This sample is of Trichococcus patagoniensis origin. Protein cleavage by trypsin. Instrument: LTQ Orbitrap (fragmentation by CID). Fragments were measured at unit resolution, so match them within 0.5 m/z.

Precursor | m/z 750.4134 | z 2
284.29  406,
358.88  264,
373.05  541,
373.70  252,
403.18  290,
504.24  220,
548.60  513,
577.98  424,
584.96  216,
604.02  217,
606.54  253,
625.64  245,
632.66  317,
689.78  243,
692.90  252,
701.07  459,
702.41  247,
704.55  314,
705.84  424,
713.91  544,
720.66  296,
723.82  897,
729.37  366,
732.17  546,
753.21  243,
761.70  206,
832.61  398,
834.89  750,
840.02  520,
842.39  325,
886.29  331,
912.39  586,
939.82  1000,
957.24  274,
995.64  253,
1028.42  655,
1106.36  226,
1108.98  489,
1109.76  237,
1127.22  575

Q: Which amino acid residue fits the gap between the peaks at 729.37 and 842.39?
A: The difference is 113.02, which corresponds to leucine or isoleucine (L/I), residue mass 113.08.

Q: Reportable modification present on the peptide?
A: No, nothing to report.

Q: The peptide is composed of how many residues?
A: The peptide has 13 residues.

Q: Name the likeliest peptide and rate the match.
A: VTTIGWIDQLPEK
ID confidence: confident, 99%

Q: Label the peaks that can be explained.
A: 373.05 y3 | 701.07 y12 2+ | 729.37 y6 | 753.21 b7-H2O | 842.39 y7 | 886.29 b8 | 1028.42 y8